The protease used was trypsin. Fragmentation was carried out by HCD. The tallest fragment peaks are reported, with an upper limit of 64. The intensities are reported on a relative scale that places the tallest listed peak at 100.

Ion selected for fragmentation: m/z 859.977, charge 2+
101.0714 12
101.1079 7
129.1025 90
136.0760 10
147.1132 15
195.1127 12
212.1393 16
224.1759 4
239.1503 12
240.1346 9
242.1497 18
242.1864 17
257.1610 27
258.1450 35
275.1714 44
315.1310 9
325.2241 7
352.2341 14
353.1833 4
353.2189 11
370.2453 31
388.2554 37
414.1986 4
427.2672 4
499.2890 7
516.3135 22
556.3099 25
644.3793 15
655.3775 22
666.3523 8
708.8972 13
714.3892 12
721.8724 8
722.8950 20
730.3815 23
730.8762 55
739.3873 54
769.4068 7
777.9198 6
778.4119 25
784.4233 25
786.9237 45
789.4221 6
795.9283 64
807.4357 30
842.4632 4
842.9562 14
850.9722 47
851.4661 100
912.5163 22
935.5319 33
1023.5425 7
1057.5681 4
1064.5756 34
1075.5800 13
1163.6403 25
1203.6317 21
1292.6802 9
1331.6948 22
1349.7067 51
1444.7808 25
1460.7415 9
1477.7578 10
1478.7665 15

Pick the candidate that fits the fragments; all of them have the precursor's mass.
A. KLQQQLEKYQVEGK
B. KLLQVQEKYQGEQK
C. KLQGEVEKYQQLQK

C fits best. Count of matched b and y ions: 9 for A, 9 for B and 28 for C.

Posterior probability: 99%
Assigned peaks: {"imm(Q)": 101.0714, "a1": 101.1079, "y1-H2O": 129.1025, "imm(Y)": 136.0760, "y1": 147.1132, "b2-H2O": 224.1759, "int. LQ": 242.1497, "b2": 242.1864, "y2-H2O": 257.1610, "y2-NH3": 258.1450, "y2": 275.1714, "int. QGE": 315.1310, "b3-H2O": 352.2341, "b3-NH3": 353.2189, "b3": 370.2453, "y3": 388.2554, "int. QGEV": 414.1986, "b4": 427.2672, "y4-NH3": 499.2890, "y4": 516.3135, "b5": 556.3099, "y5": 644.3793, "b6": 655.3775, "b11²⁺": 666.3523, "b12²⁺": 722.8950, "y12-H2O²⁺": 730.3815, "y12-NH3²⁺": 730.8762, "y12²⁺": 739.3873, "b13-H2O²⁺": 777.9198, "b13-NH3²⁺": 778.4119, "b7": 784.4233, "b13²⁺": 786.9237, "y13²⁺": 795.9283, "y6": 807.4357, "precursor-H2O²⁺": 850.9722, "precursor-NH3²⁺": 851.4661, "b8": 912.5163, "y7": 935.5319, "b9-H2O": 1057.5681, "y8": 1064.5756, "b9": 1075.5800, "y9": 1163.6403, "b10": 1203.6317, "y10": 1292.6802, "b11": 1331.6948, "y11": 1349.7067, "b12": 1444.7808, "y12-NH3": 1460.7415, "y12": 1477.7578, "y12+i": 1478.7665}